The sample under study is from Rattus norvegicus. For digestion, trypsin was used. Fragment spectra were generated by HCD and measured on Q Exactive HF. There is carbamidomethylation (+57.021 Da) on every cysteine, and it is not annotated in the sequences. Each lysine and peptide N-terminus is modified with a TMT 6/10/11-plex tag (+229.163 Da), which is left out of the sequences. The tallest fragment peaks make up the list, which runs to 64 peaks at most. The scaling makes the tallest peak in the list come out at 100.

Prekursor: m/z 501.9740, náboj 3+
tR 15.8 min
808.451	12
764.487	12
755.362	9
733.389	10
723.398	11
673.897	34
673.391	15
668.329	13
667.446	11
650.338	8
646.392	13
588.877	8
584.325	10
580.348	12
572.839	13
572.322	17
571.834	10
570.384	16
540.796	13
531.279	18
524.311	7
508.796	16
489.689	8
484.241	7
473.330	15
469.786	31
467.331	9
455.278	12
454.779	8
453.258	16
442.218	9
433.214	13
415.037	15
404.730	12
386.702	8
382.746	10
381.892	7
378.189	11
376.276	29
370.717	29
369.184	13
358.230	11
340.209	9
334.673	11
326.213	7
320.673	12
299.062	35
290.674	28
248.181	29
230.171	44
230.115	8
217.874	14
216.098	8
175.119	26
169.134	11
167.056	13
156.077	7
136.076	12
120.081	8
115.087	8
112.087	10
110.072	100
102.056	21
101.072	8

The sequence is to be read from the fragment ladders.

A neutral mass of 1502.900 Da follows from the precursor at m/z 501.9740 with charge 3+.

Stepping through the y ions from the C-terminus, beginning from water plus a proton (19.018):
y1 376.276: +357.258 = K(+229.16)
y2 473.330: +97.054 = P
y3 570.384: +97.054 = P
y5 764.487: +194.103 = possibly P + P
The gap from the last y ion to the whole peptide (MH+) is 739.42, which corresponds to an unresolved gap

From the N-terminus, the b series, with one proton (1.007) as its origin:
b ion 358.230: +357.223 = perhaps Q, or A + G, after taking off the terminal +229.16 (order unknown)
b ion 455.278: +97.048 = P
b ion 584.325: +129.047 = E

Between the cleavages of b 584.325 and y 764.487, by the precursor mass: 156.10 = R

Putting the steps together: [357.223 Da]PER[194.103 Da]PPK. This is not a full sequence.

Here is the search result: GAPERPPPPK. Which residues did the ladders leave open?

[TMT6plex]-GA accounts for the 357.223 gap (calc. 357.222).
PP accounts for the 194.103 gap (calc. 194.106).
Its calculated mass is 1502.897 Da, and the precursor gives 1502.900.

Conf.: high, 99%
Peak assignments:
E immonium	102.056
R-NH3 immonium	112.087
tag ion	230.171
b2	358.230
b5 2+	370.717
y1	376.276
y5 2+	382.746
b3	455.278
y2	473.330
y3	570.384
b4	584.325
b5-NH3	723.398
y5	764.487